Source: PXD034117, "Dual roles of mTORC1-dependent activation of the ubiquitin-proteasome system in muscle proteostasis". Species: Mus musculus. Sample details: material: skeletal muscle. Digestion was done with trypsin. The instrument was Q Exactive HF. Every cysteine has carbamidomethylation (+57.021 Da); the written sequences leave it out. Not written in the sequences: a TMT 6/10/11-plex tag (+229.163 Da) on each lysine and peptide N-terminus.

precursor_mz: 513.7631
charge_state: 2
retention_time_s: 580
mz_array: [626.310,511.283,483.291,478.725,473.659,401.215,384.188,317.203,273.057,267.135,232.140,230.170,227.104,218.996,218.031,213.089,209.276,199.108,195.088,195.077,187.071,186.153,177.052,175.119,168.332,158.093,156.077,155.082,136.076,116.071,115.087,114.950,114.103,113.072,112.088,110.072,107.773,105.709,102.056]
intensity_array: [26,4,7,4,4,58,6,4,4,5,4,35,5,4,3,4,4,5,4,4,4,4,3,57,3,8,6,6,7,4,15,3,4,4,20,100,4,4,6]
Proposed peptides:
  SGHDPER (prob. 0.75)
Observed mass: 1025.512 Da
Annotated peaks: 175.119 -> y1, 401.215 -> y3, 317.203 -> b1, 511.283 -> b3, 626.310 -> b4, 158.093 -> y1-NH3, 384.188 -> y3-NH3, 483.291 -> a3, 195.088 -> int. GH, 199.108 -> int. PE-CO, 213.089 -> int. DP, 227.104 -> int. PE, 102.056 -> imm(E), 110.072 -> imm(H), 112.088 -> imm(R-NH3), 230.170 -> cleaved tag